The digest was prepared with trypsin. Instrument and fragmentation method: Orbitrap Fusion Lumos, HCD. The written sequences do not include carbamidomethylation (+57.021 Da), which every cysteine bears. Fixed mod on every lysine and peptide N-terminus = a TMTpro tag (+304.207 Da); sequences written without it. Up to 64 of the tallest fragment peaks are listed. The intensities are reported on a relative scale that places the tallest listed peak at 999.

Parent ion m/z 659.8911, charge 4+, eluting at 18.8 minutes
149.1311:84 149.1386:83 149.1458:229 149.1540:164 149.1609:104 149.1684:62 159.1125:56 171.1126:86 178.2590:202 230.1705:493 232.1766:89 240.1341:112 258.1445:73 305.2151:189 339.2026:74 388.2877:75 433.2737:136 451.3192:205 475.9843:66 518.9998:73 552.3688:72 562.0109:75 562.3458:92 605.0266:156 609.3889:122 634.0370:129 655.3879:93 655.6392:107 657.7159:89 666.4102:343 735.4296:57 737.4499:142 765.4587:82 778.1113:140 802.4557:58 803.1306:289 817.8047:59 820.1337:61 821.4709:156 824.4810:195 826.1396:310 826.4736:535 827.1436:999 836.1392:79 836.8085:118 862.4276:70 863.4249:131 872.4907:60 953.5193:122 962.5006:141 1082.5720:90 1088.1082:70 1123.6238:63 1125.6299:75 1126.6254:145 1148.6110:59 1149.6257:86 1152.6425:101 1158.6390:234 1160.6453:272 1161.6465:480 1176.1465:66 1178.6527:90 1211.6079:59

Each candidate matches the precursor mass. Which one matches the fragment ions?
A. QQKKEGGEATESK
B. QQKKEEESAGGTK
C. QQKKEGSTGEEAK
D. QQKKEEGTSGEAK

QQKKEEESAGGTK, listed as B.

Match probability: 99%
Annotation: 305.2151 intact tag | 433.2737 b1 | 451.3192 y1 | 475.9843 b4+++ | 518.9998 b5+++ | 552.3688 y2 | 562.0109 b6+++ | 562.3458 b6+++ iso1 | 605.0266 b7+++ | 609.3889 y3 | 634.0370 b8+++ | 655.3879 prec-H2O++++ | 655.6392 prec-NH3++++ | 657.7159 b9+++ | 666.4102 y4 | 735.4296 y12+++ | 737.4499 y5 | 824.4810 y6 | 953.5193 y7 | 1082.5720 y8 | 1211.6079 y9